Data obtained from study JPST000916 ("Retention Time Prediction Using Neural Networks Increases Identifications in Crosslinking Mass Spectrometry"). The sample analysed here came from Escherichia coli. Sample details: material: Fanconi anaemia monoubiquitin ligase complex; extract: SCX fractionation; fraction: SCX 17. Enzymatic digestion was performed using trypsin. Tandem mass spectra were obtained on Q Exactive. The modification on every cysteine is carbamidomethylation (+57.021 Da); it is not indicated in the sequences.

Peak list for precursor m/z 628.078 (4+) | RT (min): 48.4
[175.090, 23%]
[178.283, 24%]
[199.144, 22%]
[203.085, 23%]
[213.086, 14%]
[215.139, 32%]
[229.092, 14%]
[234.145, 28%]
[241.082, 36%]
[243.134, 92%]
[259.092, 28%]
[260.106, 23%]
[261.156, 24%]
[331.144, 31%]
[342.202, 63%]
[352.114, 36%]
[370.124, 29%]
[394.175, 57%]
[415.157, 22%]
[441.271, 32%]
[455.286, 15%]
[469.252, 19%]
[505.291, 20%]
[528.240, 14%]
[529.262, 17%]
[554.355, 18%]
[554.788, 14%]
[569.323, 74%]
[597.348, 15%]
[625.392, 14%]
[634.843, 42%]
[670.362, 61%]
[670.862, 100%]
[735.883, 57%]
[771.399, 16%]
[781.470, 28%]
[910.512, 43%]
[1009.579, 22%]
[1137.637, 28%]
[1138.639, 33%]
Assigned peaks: y2 +NK (261.156), y4 +AH (469.252), y5 +K (597.348), y7 +AL (781.470), y8 +E (910.512), y9 +V (1009.579), y9 2+ (505.291), y11 +GA (1137.637), y11 2+ (569.323), y12 2+ +M (634.843), y13 2+ +A (670.362), y14 2+ +M (735.883), y15 2+ +A (771.399), b2 +IE (243.134), b3 +V (342.202), b4 +V (441.271), b5 +I (554.355), b6 +A (625.392), a2 (215.139), int. AM-CO (175.090), int. VV (199.144), int. AM (203.085), int. NN (229.092), int. AMG (260.106), int. AMGA (331.144), int. ANND (415.157), y11 M+1 (1138.639)
Proposed sequence: IEVVIANNDAMAMGAVEALKAHNK
Assignment confidence: very high
Modifications: none
Theoretical neutral mass: 2508.2829 Da
Explained intensity: 68%
Backbone bonds with an ion: 16 of 23
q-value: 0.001
Organism: Escherichia coli
Residues whose order the peaks leave open: I1-E2, N7-D9, G14-A15, A18-L19, A21-H22, N23-K24